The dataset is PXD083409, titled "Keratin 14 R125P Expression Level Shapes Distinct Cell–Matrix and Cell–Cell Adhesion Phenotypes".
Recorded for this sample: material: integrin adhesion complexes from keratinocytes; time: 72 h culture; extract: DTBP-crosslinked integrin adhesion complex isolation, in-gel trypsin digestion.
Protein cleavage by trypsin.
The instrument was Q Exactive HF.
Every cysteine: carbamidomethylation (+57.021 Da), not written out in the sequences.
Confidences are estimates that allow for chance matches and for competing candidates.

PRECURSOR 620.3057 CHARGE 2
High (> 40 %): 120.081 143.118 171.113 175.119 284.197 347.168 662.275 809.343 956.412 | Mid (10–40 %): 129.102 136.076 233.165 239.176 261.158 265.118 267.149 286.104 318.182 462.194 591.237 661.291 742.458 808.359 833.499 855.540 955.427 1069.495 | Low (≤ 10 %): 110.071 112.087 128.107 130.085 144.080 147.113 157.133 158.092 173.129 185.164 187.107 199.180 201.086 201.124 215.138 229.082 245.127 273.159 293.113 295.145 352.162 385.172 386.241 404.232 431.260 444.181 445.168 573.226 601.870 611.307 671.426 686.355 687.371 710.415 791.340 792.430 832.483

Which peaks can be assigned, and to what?
175.119 [y1]; 347.168 [y3]; 462.194 [y4]; 591.237 [y5]; 662.275 [y6]; 809.343 [y7]; 956.412 [y8]; 1069.495 [y9]; 171.113 [b2]; 284.197 [b3]; 158.092 [y1-NH3]; 444.181 [y4-H2O]; 445.168 [y4-NH3]; 573.226 [y5-H2O]; 791.340 [y7-H2O]; 143.118 [a2]; 201.086 [int(AE)]; 233.165 [int(LF-CO)]; 261.158 [int(LF)]; 267.149 [int(FF-CO)]; 295.145 [int(FF)]; 112.087 [imm. R-NH3]; 120.081 [imm. F]

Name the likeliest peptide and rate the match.
GLLFFAEN(deam)GDR
Confidence: 99%

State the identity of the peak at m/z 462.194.
m/z 462.194 = y4; the last 4 residues (NGDR), charge 1+.

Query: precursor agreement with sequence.
Error +3.0 ppm vs. calculated m/z 620.3039.

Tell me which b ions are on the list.
b2 and b3.

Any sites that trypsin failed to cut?
None present.